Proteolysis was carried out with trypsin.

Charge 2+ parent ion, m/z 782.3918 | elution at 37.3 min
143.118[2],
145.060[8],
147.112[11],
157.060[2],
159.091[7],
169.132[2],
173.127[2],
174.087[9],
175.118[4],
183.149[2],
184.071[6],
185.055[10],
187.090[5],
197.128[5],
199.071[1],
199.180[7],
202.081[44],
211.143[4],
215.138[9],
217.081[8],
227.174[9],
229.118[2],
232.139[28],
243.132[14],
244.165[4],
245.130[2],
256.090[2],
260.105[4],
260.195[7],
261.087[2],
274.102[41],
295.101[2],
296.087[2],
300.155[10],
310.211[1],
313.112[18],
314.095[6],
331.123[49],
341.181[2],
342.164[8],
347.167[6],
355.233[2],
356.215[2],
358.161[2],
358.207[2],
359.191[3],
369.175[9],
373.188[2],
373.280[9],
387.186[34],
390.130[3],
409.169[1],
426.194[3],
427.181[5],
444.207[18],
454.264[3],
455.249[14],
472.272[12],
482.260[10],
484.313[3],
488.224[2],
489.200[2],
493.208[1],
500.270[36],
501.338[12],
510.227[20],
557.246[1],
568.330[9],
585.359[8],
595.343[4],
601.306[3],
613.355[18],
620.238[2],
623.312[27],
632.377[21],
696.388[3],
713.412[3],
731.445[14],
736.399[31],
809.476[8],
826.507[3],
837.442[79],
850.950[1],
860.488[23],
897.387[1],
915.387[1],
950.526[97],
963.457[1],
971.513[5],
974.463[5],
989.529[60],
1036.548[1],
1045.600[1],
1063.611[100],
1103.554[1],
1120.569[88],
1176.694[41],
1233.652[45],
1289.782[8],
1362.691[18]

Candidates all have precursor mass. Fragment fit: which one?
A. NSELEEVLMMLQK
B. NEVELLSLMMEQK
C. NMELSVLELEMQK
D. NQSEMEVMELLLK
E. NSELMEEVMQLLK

NSELMEEVMQLLK, option E. b and y ions that find a matching peak: 7 for A, 1 for B, 3 for C, 3 for D and 14 for E.

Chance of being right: 99%
Annotation:
- 147.112: y_1
- 260.195: y_2
- 373.280: y_3
- 501.338: y_4
- 632.377: y_5
- 731.445: y_6
- 860.488: y_7
- 989.529: y_8
- 1120.569: y_9
- 1233.652: y_10
- 1362.691: y_11
- 202.081: b_2
- 331.123: b_3
- 444.207: b_4
- 484.313: y_4-NH3
- 971.513: y_8-H2O
- 184.071: b_2-H2O
- 185.055: b_2-NH3
- 313.112: b_3-H2O
- 314.095: b_3-NH3
- 426.194: b_4-H2O
- 427.181: b_4-NH3
- 174.087: a_2
- 355.233: int. QLL
- 358.161: int. EEV
- 373.188: int. MQL
- 390.130: int. MEE
- 489.200: int. MEEV